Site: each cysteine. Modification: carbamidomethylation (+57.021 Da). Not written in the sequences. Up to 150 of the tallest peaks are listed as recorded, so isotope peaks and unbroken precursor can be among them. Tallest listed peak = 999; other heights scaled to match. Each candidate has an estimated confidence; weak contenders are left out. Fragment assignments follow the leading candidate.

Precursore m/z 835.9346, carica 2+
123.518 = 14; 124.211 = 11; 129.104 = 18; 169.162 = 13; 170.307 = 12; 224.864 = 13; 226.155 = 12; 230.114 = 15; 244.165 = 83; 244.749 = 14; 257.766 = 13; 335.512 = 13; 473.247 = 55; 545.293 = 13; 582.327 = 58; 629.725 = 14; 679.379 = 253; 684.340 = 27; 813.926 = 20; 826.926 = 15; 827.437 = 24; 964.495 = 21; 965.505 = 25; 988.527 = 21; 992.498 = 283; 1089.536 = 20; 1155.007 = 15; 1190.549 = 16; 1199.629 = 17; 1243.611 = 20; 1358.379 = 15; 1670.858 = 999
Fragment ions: 244.165: y2 +PK; 582.327: y6; 679.379: y7 +P; 230.114: b2 +TQ; 473.247: b4 +SR; 684.340: b7 +PGG; 992.498: b10 +PPN; 1089.536: b11 +P; 1243.611: b13 +PG; 129.104: y1-18; 226.155: y2-18; 964.495: a10; 826.926: parent-18^2; 827.437: parent-17^2; 1670.858: parent; 965.505: a10+i
Rank 1: TQSRPGGPPNPPGPSPK 0.90
Modified residues: none
Error: +0.6 ppm
Explained intensity: 89%
Bonds covered: 7 of 16
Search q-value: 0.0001
Protein: Protein Wiz (WIZ, O95785)
Neutral mass: 1669.855 Da
Residues whose order the peaks leave open: T1-Q2, S3-R4, P5-G7, P8-N10, P12-G13, P14-S15, P16-K17

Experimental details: Sample source (organism): Homo sapiens. Conditions of this sample: strain: MCF7; material: whole cell lysate; extract: affinity pull-down on immobilised UNC0965 (biotinylated UNC0638). The digest was prepared with trypsin. Mass spectrometer used: Q Exactive. The peak lists were processed by MaxQuant, which moves fragments of known charge to their 1+ m/z.